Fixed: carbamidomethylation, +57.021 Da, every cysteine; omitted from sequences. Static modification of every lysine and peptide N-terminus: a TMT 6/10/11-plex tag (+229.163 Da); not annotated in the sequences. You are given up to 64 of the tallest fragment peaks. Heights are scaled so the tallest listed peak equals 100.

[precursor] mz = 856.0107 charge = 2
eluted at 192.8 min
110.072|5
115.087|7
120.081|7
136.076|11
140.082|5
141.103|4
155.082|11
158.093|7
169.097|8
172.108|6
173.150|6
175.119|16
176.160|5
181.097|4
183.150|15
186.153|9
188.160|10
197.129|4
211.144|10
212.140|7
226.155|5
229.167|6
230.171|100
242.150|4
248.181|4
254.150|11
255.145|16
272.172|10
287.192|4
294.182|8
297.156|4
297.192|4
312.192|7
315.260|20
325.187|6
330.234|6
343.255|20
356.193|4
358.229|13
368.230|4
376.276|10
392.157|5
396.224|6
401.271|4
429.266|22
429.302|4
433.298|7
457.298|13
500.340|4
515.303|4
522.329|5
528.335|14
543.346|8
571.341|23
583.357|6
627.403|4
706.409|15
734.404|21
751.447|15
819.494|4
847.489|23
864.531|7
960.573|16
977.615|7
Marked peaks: y1+ +R (175.119) | y2+ +P (272.172) | y5+ +PLT (583.357) | y7+ +PA (751.447) | y8+ +L (864.531) | y9+ +L (977.615) | b1+ +L (343.255) | b2+ +N (457.298) | b3+ +N (571.341) | b4+ +Y (734.404) | b5+ +L (847.489) | b6+ +L (960.573) | y1-NH3+ (158.093) | y2-NH3+ (255.145) | y3-NH3+ (356.193) | a1+ (315.260) | a2+ (429.302) | a3+ (543.346) | a4+ (706.409) | a5+ (819.494) | int PLT-H2O (294.182) | int PLT (312.192) | int NNY (392.157) | Imm-Y (136.076) | intact tag (230.171)
Proposed peptide: LNNYLLPAPLTPR
Conf.: 99%
Modifications: only the fixed ones
Error: +2.2 ppm
Cleavages seen: 9 of 12
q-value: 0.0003
Order not shown by the fragments: P7-A8, P9-T11

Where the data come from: Material from Emiliania huxleyi was analysed. The digestion used trypsin. Setup: Q Exactive HF, HCD.